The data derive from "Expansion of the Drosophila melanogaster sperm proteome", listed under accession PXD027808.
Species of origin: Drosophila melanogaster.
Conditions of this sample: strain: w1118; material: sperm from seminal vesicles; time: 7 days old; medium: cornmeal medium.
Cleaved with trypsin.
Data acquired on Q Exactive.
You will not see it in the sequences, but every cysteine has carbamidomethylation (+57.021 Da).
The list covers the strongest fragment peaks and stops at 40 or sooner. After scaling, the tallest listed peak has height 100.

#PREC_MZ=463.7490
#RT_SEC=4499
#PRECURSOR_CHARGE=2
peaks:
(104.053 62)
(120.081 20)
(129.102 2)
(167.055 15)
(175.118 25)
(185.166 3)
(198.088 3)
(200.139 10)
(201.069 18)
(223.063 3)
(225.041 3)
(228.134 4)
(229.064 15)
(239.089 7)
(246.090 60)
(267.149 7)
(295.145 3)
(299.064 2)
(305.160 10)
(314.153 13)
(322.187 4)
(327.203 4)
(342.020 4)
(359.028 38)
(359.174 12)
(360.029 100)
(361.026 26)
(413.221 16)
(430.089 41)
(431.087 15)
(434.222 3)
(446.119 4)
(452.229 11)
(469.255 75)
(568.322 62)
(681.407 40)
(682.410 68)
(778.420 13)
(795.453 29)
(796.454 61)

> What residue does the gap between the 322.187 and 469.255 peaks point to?
Observed 147.068, residue mass 147.068, matched to phenylalanine (F).

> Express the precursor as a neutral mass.
First m/z − 1.00728, then × 2: 925.483 Da.

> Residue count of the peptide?
It contains 7 residues.

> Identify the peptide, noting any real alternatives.
* MNLVFFR (prob. 0.99)

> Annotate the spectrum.
469.255 → y3
104.053 → immonium M
568.322 → y4
246.090 → b2
681.407 → y5
795.453 → y6
175.118 → y1
120.081 → immonium F
229.064 → b2-NH3
778.420 → y6-NH3
359.174 → b3
452.229 → y3-NH3
305.160 → y2-NH3
200.139 → internal-NL-CO
267.149 → internal-FF-CO
228.134 → internal-NL
322.187 → y2
327.203 → internal-NLV
295.145 → internal-FF